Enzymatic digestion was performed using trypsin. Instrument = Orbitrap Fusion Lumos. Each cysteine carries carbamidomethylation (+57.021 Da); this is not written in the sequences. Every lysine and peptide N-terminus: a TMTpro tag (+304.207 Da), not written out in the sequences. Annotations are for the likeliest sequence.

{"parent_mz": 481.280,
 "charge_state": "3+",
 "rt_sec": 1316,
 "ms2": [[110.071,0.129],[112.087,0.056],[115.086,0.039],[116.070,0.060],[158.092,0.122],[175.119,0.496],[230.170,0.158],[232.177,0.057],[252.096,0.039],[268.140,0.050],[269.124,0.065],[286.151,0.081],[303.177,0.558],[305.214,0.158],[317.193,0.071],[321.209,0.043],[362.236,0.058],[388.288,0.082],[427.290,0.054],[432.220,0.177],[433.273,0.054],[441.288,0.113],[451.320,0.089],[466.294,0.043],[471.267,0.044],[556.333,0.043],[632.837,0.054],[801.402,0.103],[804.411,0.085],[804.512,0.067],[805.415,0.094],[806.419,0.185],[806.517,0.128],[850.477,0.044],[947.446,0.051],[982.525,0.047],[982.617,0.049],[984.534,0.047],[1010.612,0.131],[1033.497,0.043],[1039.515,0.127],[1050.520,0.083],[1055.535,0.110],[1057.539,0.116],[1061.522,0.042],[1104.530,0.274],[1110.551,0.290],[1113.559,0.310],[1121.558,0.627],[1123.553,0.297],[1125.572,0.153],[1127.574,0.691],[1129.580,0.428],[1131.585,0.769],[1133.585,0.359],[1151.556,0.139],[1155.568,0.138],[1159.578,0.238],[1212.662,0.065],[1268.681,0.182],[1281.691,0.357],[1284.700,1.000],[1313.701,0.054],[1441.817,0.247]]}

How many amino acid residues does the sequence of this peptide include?
Its length is 7 residues.

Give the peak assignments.
112.087 imm(R-NH3); 158.092 y1-NH3; 175.119 y1; 286.151 y2-NH3; 303.177 y2; 305.214 whole tag; 362.236 b1; 432.220 y3; 441.288 b3 2+; 982.617 a4; 1010.612 b4; 1441.817 prec

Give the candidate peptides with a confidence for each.
GSKEEQR (confidence 99%)

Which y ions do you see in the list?
y1, y2 and y3.

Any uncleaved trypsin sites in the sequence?
Cleavage did not occur after K3; the total is 1.

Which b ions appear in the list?
b1, b3 and b4.